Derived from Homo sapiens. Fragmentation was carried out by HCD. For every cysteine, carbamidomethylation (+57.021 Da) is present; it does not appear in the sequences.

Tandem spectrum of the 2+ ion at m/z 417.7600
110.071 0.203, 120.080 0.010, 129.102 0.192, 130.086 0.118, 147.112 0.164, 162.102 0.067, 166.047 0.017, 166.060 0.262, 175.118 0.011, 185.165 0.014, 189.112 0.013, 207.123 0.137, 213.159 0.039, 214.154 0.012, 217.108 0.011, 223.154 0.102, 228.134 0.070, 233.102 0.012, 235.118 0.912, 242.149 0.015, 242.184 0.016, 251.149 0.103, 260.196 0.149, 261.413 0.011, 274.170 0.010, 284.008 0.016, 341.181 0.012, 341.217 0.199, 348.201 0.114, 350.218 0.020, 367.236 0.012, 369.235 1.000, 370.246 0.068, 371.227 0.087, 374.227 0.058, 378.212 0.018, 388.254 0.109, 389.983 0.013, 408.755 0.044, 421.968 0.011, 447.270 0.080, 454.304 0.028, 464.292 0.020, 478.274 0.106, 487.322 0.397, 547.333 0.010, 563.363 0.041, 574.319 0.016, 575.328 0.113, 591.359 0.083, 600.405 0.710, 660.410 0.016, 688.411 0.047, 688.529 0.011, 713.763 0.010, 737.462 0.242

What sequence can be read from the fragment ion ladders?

The neutral mass of the precursor (m/z 417.7600, 2+) is 833.505 Da.

The y series goes from the C-terminus, and its starting value is water plus a proton (19.018):
y1 147.112: +128.094 = K
y2 260.196: +113.084 = L/I
y3 388.254: +128.058 = Q
y4 487.322: +99.068 = V
y5 600.405: +113.083 = L/I
y6 737.462: +137.057 = H
What remains between the final y ion and the whole peptide (MH+)? 97.05 = P

In the b series, reading runs from the N-terminus and begins at a proton (1.007):
b2 235.118: +234.111 = a gap consistent with A + Y, or F + S, or H + P
b3 348.201: +113.083 = L/I
b4 447.270: +99.069 = V
b5 575.328: +128.058 = Q
b6 688.411: +113.083 = L/I
From the last b ion up to MH+ less water: 128.09 = K

Matched peptide: PHIVQLK. Calculated mass: 833.512 Da. These steps cannot tell L from I.

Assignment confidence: 0.99
Ions assigned:
110.071: imm(H)
129.102: y1-H2O
130.086: y1-NH3
147.112: y1
185.165: IV-CO internal
207.123: a2
213.159: IV internal
214.154: QL-CO internal
217.108: b2-H2O
223.154: HI-CO internal
228.134: VQ internal
235.118: b2
242.149: QL internal
242.184: y2-H2O
251.149: HI internal
260.196: y2
341.217: IVQ internal
348.201: b3
350.218: HIV internal
369.235: y6^2
370.246: y3-H2O
371.227: y3-NH3
388.254: y3
408.755: parent-H2O^2
447.270: b4
454.304: IVQL internal
478.274: HIVQ internal
487.322: y4
547.333: a5
575.328: b5
600.405: y5
688.411: b6
737.462: y6